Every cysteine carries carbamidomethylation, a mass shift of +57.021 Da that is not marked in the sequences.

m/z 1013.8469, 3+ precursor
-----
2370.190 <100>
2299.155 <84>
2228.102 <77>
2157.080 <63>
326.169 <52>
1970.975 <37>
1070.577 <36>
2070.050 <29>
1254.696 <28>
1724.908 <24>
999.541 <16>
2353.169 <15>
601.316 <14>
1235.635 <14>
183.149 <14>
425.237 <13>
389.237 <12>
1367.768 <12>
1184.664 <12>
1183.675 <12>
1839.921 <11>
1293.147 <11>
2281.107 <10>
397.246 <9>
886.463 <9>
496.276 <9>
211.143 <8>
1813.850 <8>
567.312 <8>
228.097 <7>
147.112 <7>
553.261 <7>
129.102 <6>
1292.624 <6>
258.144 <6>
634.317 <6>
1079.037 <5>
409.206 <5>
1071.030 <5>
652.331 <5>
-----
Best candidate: GSTPLDVAAASVMDNNELALALREPDLEK (confidence 0.99)
Modifications: none
Mass error: -1.4 ppm
Bond coverage: 18 of 28
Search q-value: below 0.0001
Source protein: Ryanodine receptor 2 (Ryr2, E9Q401)
Location: 2235-2263
Order taken from the database: G1-L5, D6-V7, N15-E17, R23-E24, P25-D26, L27-E28
Matched peaks: 129.102 y1-H2O, 147.112 y1, 183.149 PL-CO internal, 211.143 PL internal, 228.097 b3-H2O, 258.144 y2-H2O, 326.169 PLD internal, 389.237 y3, 425.237 PLDV internal, 496.276 PLDVA internal, 553.261 b6-H2O, 567.312 PLDVAA internal, 601.316 y5, 652.331 b7-H2O, 886.463 y7, 999.541 y8, 1070.577 y9, 1079.037 y19^2, 1183.675 y10, 1254.696 y11, 1292.624 y24^2, 1367.768 y12, 1724.908 y15, 1839.921 y16, 1970.975 y17, 2070.050 y18, 2157.080 y19, 2228.102 y20, 2281.107 y21-H2O, 2299.155 y21, 2353.169 y22-NH3, 2370.190 y22

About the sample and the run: Taxon: Mus musculus. Conditions of this sample: material: heart. Digestion: trypsin. Acquisition instrument: Q Exactive.